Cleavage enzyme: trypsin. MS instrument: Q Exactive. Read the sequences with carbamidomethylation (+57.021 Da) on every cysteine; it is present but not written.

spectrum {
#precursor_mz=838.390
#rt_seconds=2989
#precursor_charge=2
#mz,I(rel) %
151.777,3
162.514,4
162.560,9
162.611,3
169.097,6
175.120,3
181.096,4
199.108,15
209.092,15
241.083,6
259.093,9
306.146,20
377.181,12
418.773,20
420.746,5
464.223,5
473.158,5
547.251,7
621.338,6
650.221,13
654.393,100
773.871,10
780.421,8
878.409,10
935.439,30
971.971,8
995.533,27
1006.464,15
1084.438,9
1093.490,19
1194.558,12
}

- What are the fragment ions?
  y1 +R at 175.12; y6 at 654.39; y8 +GS[Phospho] at 878.41; y9 +G at 935.44; y10 +A at 1006.46; y11 +S at 1093.49; y11^2 at 547.25; y12 +T at 1194.56; y16^2 at 773.87; y8-98 at 780.42; y11-98 at 995.53; b2-18 at 209.09; b3-18 at 306.15; b4-18 at 377.18; b5-18 at 464.22; a2 at 199.11; int. PA at 169.10

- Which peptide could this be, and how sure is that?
  EPPASTSAGGS[Phospho]PPTLAR
ID confidence: almost certain

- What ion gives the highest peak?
  The signal at m/z 654.393 corresponds to y6, namely the last 6 residues (PPTLAR), charge 1+.

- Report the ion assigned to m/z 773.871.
  Peak m/z 773.871 -> y16^2: the last 16 residues (PPASTSAGGSPPTLAR), charge 2+.

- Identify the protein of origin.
  BAI1-associated protein 3 (baiap3, A0A6P6KAD0, Carassius auratus), residues 28 to 44; the same sequence is also encoded elsewhere (other genes: 1).